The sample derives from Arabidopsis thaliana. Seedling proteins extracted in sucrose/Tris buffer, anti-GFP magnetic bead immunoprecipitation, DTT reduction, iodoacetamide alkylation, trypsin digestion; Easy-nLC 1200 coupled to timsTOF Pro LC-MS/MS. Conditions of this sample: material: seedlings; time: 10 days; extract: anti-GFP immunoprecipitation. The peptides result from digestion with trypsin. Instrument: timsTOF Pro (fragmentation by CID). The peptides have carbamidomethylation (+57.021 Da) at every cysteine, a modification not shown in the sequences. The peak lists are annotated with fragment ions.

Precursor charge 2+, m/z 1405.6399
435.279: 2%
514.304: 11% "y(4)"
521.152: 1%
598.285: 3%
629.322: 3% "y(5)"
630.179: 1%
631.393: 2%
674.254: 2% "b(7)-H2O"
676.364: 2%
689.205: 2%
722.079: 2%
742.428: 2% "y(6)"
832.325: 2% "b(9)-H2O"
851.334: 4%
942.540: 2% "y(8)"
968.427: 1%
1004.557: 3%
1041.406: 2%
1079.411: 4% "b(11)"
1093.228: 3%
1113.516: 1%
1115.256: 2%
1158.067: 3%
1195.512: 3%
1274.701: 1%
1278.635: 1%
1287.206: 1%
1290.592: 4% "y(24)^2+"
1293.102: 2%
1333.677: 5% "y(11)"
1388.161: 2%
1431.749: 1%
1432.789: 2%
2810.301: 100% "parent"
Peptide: MVDDGSSSADNPTTVFEDVTLDPIER
Confidence: tentative, 60%
Also possible: none found
Observed mass: 2809.265 Da